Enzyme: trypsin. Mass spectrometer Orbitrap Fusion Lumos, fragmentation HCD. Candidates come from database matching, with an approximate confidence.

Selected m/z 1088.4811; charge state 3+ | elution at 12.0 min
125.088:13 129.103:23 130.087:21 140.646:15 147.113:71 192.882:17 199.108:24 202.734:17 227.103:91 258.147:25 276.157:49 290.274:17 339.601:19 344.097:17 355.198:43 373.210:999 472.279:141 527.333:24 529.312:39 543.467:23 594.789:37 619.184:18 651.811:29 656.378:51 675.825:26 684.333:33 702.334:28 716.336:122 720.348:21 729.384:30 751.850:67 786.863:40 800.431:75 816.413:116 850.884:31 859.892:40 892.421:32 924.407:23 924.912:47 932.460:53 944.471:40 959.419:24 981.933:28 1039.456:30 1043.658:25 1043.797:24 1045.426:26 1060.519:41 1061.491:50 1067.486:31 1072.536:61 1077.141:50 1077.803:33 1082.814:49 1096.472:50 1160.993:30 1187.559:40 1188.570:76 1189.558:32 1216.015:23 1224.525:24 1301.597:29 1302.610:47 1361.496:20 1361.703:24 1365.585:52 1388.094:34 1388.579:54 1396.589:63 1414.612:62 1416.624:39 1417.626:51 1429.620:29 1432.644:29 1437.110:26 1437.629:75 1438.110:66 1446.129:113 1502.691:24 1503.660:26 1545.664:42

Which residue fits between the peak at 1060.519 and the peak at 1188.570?
A residue mass of 128.059, that of glutamine (Q), matches the observed gap of 128.051.

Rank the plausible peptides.
RKELEM[Oxidation]EQQNEASEEN[Deamidated]NDQQSQEVPEK, 90%; alternatively RKELEM[Oxidation]EQQNEASEENN[Deamidated]DQQSQEVPEK, 5%

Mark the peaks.
373.21 [y3]; 472.28 [y4]; 716.34 [b11(2+)]; 816.41 [y7]; 1446.13 [b24(2+)]; 227.10 [int. PE]; 1188.57 [b9]; 1437.63 [b24-17(2+)]; 147.11 [y1]; 751.85 [b12(2+)]; 1396.59 [b23(2+)]; 1414.61 [b11-17]; 1072.54 [y9]; 932.46 [b7]; 656.38 [b5]; 1417.63 [y12 iso1]; 1096.47 [b18(2+)]; 276.16 [y2]; 1082.81 [precursor-17(3+)]; 924.91 [b15(2+) iso1]; 1302.61 [b10]; 355.20 [y3-18]; 1545.66 [y13]; 1060.52 [b8]; 944.47 [y8]; 1187.56 [y10]; 859.89 [b14(2+)]; 786.86 [b13-17(2+)]; 1416.62 [y12]; 594.79 [b9(2+)]; 1388.09 [b23-17(2+)]; 850.88 [b14-18(2+)]; 729.38 [y6]; 1301.60 [y11]; 651.81 [b10(2+)]; 981.93 [b16(2+)]; 1437.11 [b24-18(2+)]; 258.15 [y2-18]; 199.11 [int. PE-28]; 1502.69 [b12]; 527.33 [b4]; 1224.53 [b20(2+)]; 924.41 [b15(2+)]; 129.10 [y1-18]; 1216.02 [b20-17(2+)]; 130.09 [y1-17]